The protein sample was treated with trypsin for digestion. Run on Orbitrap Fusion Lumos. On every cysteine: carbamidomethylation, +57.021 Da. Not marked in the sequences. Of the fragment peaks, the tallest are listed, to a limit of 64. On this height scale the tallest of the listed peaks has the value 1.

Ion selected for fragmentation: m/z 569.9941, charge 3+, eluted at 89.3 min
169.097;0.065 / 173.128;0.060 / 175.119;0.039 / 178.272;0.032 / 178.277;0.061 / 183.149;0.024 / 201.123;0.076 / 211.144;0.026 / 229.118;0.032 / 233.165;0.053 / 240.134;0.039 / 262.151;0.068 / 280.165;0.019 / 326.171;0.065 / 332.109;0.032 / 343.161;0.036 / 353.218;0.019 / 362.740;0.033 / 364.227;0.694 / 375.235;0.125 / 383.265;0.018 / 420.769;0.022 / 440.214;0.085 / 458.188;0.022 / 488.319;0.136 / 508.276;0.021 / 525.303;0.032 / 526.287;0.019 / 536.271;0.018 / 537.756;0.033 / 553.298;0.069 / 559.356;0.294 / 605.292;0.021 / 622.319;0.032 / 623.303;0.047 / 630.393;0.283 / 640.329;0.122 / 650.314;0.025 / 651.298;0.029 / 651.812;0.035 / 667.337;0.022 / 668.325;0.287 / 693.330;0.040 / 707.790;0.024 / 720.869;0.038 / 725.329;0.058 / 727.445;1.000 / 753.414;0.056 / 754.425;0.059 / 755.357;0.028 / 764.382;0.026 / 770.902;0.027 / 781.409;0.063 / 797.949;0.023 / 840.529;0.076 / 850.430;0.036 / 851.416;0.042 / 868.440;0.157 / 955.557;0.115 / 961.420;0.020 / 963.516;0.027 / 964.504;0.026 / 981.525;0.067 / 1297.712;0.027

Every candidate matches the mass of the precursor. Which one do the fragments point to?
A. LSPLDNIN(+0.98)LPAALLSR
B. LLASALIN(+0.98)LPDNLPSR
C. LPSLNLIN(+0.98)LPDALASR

A
Looking at matched b and y ions, we get 20 for A, 3 for B and 6 for C.

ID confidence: 99%
Matched peaks:
- y7, 727.45
- y7++, 364.23
- y5, 559.36
- int. PLDNIN(+0.98), 668.33
- y6, 630.39
- b8, 868.44
- y4, 488.32
- y3, 375.24
- b6, 640.33
- y9, 955.56
- int. PLDN, 440.21
- y8, 840.53
- b2, 201.12
- int. PLDNI, 553.30
- y2, 262.15
- b9, 981.53
- int. PLD, 326.17
- int. PA, 169.10
- a2, 173.13
- y14++, 754.43
- b7, 753.41
- b6-NH3, 623.30
- b8-NH3, 851.42
- int. PAA, 240.13
- y1, 175.12
- b8-H2O, 850.43
- int. LDN, 343.16
- b6-H2O, 622.32
- int. LD, 229.12
- y12, 1297.71
- b9-H2O, 963.52
- b9-NH3, 964.50
- int. PL, 211.14
- int. PL-CO, 183.15
- y15++, 797.95
- int. DNIN(+0.98), 458.19
- y8++, 420.77
- b5-H2O, 508.28
- b5, 526.29
- b3-H2O, 280.17
- int. LPAA, 353.22